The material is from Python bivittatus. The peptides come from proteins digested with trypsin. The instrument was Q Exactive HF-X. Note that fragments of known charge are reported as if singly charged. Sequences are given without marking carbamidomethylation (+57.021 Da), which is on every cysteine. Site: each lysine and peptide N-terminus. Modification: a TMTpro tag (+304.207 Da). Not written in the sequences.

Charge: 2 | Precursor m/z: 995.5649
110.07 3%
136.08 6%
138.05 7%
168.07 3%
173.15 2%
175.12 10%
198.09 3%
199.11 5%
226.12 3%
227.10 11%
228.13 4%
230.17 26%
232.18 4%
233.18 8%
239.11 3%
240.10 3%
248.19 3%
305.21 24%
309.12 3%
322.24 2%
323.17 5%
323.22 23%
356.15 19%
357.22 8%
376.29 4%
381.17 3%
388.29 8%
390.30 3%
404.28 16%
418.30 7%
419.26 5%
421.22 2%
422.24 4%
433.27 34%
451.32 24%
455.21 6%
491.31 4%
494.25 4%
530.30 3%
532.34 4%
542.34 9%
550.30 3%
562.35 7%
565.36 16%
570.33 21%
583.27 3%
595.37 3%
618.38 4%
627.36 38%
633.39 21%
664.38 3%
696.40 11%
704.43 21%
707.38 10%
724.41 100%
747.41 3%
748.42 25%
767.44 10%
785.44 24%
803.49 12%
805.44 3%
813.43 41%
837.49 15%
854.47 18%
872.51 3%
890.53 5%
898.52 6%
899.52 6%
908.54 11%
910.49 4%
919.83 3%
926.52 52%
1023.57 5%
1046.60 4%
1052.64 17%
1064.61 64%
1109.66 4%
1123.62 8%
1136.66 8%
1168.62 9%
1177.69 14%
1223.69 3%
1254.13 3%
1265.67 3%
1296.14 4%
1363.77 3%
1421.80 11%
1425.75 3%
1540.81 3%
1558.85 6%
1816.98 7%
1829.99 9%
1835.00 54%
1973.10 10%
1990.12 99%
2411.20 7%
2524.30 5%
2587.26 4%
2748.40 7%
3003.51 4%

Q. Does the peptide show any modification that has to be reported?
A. No, there is none to report.

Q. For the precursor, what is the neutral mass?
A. That works out to 1989.115 Da: (m/z − 1.00728) × 2.

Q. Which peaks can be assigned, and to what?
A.
110.07 → H immonium
305.21 → whole tag
381.17 → int HGW
433.27 → b1
451.32 → y1
494.25 → int HGWL
542.34 → a2
565.36 → y2
570.33 → b2
627.36 → b3
696.40 → y3
767.44 → y4
785.44 → a4
813.43 → b4
854.47 → y5
898.52 → a5
899.52 → a5 isotope
926.52 → b5
1023.57 → b6
1046.60 → y7-H2O
1064.61 → y7
1136.66 → b7
1177.69 → y8
1223.69 → b8
1363.77 → y9
1425.75 → b10
1990.12 → precursor

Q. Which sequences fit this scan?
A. QHGWLPISAMNK
Posterior probability: 99%

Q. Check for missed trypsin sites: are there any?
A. No.

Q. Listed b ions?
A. b1, b2, b3, b4, b5, b6, b7, b8 and b10.

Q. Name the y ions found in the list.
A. y1, y2, y3, y4, y5, y7, y8 and y9.

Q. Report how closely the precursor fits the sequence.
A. theoretical_mz=995.5630; error=+1.9 ppm.